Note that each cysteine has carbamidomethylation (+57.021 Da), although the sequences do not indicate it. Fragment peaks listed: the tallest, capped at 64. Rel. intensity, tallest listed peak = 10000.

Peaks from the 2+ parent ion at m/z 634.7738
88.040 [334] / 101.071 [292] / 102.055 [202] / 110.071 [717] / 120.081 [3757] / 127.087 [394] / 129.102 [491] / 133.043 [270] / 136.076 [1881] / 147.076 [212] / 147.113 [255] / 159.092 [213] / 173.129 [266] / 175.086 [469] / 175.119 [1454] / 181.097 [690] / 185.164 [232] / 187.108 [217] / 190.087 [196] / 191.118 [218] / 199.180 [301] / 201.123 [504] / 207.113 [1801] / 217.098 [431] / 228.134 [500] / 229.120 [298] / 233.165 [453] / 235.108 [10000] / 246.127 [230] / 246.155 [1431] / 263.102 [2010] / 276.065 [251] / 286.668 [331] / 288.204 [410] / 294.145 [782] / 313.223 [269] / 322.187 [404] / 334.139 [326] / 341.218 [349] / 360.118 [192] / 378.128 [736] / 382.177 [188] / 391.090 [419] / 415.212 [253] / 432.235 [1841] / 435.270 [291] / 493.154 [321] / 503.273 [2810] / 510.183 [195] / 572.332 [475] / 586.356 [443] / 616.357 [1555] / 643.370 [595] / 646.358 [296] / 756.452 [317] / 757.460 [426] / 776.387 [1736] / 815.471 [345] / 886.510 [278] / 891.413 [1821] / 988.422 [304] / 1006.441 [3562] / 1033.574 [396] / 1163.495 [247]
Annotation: 175.119 is y1 +R | 246.155 is y2 +A | 432.235 is y3 +W | 503.273 is y4 +A | 616.357 is y5 +L | 776.387 is y6 +C | 891.413 is y7 +D | 1006.441 is y8 +D | 263.102 is b2 +DF | 378.128 is b3 +D | 493.154 is b4 +D | 415.212 is y3-NH3 | 988.422 is y8-H2O | 360.118 is b3-H2O | 88.040 is a1 | 235.108 is a2 | 276.065 is DC internal | 391.090 is DDC internal | 120.081 is immonium F | 133.043 is immonium C(cam) | 159.092 is immonium W
Hits:
* DFDDCLAWAR [99%]
Elemental formula: C55H77N15O18S | Monoisotopic mass: 1267.5292 Da | Error: +3.1 ppm | Backbone bonds with an ion: 8 of 9 | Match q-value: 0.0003 | Precursor neutral mass: 1267.533 Da | Order taken from the database: D1-F2

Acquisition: Sample source (organism): Psylliodes chrysocephalus. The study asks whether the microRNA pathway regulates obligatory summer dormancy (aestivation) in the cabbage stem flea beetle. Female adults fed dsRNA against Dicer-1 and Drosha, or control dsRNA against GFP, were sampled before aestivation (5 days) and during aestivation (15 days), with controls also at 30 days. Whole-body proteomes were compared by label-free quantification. The protease here was trypsin. Instrument and fragmentation method: Q Exactive, HCD.